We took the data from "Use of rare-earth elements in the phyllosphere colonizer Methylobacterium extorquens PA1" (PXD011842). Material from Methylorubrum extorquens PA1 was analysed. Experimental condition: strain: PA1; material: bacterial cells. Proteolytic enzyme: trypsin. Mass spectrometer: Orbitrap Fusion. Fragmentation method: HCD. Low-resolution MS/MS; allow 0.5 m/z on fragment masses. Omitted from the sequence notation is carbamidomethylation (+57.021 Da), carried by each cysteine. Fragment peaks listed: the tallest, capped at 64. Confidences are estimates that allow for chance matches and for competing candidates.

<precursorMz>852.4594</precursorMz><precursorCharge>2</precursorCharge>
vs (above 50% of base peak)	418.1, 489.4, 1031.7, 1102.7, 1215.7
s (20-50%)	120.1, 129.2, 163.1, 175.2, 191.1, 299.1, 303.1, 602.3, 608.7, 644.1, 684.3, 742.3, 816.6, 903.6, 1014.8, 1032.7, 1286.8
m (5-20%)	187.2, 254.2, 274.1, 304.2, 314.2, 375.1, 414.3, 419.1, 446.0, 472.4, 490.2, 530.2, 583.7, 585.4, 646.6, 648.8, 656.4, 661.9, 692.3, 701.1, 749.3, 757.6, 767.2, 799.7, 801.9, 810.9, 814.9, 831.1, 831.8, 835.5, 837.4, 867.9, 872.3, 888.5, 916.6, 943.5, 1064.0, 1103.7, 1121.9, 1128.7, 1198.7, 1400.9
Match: [Carbamyl]-FINALAQSGIEVDRK (prob. 0.80)
Peak labels: 418.1 = b3 or y3 | 489.4 = b4 | 1102.7 = y10 | 1215.7 = y11 | 1031.7 = y9 | 816.6 = y7 | 191.1 = b1 | 120.1 = imm F | 644.1 = y12^2 | 608.7 = y11^2 | 903.6 = y8 | 1032.7 = y9 13C | 1286.8 = y12 or b12 | 129.2 = y1-18 | 163.1 = a1 | 602.3 = b5 | 1400.9 = y13 | 888.5 = b8 | 646.6 = y5 | 304.2 = b2 | 585.4 = b5-17 | 1103.7 = y10 13C | 472.4 = b4-17 | 701.1 = y13^2 | 656.4 = b6-17 | 1198.7 = y11-17 | 757.6 = y14^2